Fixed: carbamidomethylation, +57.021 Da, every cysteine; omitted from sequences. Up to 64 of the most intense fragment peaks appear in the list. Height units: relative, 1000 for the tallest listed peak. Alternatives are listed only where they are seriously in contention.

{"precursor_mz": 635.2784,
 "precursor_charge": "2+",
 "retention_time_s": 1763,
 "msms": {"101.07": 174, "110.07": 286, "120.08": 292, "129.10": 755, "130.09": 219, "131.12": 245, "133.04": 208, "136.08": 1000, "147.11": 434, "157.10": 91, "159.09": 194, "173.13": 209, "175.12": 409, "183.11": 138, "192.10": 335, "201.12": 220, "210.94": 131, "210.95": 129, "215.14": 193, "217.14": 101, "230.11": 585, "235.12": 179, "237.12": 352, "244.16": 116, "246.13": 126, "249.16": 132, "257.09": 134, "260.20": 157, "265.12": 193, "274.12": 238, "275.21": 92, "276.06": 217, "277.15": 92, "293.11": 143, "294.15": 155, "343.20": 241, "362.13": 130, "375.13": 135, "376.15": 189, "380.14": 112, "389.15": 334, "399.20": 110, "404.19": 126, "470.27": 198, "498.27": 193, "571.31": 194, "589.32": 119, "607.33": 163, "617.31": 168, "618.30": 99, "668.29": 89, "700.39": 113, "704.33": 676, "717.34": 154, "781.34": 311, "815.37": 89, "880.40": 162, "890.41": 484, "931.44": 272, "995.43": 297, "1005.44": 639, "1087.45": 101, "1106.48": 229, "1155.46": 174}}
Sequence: YTDWSNVNDR 0.99
Theoretical neutral mass: 1268.5422 Da
Precursor mass error: +0.1 ppm
Protein match: Carboxylic ester hydrolase (LOC116288694, A0A6P8H4V4)
Location: 372-381
Measured neutral mass: 1268.542 Da
Assigned peaks:
136.08  Imm-Y
159.09  Imm-W
175.12  y1
237.12  a2
265.12  b2
362.13  b3-H2O
380.14  b3
404.19  y3
704.33  y6
890.41  y7
1005.44  y8
1106.48  y9

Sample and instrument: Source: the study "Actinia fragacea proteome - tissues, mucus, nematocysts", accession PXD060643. The sample under study is from Actinia fragacea. Peptides were produced with trypsin as the protease. Instrument: Q Exactive HF.